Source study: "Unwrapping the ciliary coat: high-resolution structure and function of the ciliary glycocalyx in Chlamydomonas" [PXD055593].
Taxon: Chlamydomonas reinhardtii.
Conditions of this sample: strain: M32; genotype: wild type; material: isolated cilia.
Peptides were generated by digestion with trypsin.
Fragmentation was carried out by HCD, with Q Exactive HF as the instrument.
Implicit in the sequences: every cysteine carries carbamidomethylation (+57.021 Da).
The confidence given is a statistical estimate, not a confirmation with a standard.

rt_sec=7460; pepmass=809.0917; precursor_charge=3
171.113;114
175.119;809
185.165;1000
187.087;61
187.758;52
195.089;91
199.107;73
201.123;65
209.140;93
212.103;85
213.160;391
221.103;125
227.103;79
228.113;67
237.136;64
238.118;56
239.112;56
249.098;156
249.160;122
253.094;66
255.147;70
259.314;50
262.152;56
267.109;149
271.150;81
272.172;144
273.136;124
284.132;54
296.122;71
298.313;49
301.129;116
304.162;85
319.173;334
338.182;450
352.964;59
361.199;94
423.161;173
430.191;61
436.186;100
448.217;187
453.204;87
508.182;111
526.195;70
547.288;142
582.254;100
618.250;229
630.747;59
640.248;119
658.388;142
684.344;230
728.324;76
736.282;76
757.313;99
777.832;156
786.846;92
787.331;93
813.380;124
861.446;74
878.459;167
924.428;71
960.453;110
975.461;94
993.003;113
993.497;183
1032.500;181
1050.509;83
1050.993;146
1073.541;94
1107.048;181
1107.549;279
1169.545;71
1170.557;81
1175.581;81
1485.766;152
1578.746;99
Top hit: IVIDNDNRPTLTLFEHVEGSR
Posterior probability: 99%
Formula: C105H169N31O35 | Precursor error: +5.6 ppm | Bond coverage: 14 of 20 | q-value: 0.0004 | Species: Chlamydomonas reinhardtii | Measured neutral mass: 2424.253 Da | Order not shown by the fragments: I1-V2, N5-D6, N7-R8, P9-T12
Fragment ions: y1 175.119, y2 262.152, y3 319.173, y4 448.217, y5 547.288, y6 684.344, y7 813.380, y8 960.453, y9 1073.541, y13 1485.766, y15++ 878.459, y17++ 993.003, y18++ 1050.509, y19++ 1107.048, b2 213.160, a2 185.165, PT-CO internal 171.113, PT internal 199.107, HV-CO internal 209.140, HV internal 237.136, EH-CO internal 239.112, EH-H2O internal 249.098, EH internal 267.109, NR internal 271.150, y17++ isotope 993.497, y19++ isotope 1107.549